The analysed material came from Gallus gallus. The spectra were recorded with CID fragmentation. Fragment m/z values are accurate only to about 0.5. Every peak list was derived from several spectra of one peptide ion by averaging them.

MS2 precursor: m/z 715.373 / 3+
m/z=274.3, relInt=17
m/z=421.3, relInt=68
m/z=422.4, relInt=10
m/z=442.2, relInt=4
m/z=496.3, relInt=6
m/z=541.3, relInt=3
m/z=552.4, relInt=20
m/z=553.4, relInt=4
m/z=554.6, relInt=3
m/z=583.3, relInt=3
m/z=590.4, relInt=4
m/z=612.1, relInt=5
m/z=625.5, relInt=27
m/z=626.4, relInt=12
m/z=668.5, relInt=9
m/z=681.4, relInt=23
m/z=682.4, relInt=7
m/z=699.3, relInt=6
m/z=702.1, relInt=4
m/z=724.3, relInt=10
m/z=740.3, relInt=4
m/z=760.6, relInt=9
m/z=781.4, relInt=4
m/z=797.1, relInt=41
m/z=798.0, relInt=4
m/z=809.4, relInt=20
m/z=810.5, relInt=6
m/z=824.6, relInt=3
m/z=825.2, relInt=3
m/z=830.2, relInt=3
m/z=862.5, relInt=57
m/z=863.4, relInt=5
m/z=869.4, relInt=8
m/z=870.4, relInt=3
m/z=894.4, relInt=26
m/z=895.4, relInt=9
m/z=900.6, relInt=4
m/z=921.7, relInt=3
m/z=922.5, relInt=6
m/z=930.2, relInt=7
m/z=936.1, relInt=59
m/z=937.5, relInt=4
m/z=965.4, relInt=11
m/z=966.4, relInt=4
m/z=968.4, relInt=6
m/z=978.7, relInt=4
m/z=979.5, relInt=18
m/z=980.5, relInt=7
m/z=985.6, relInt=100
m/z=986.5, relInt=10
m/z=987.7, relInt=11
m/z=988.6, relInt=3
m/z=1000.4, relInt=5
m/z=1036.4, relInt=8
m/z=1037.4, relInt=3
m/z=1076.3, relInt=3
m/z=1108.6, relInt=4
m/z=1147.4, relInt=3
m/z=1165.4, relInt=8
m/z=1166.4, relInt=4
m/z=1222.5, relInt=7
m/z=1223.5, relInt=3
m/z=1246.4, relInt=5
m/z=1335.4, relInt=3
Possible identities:
1) VADPIEVGIAAEGLQEMFVR, 0.99
Chemical formula: C95H154N24O30S; Intensity explained: 83%; Bond coverage: 17 of 19; Taxon: Gallus gallus
Fragment assignments:
274.3	y2
421.3	y3
422.4	y3 M+1
496.3	b5
552.4	y4
553.4	y4 M+1
583.3	b12^2+
590.4	y10^2+
625.5	b6
626.4	b6 M+1
668.5	b14^2+
681.4	y5
724.3	b7
760.6	y14^2+
781.4	b8
797.1	b16^2+
809.4	y6
810.5	y6 M+1
825.2	y15^2+
862.5	b17^2+
894.4	b9
895.4	b9 M+1
922.5	y7
930.2	y17^2+
936.1	b18^2+
965.4	b10
966.4	b10 M+1
979.5	y8
980.5	y8 M+1
985.6	b19^2+
987.7	y18^2+
1036.4	b11
1037.4	b11 M+1
1108.6	y9
1222.5	b13
1223.5	b13 M+1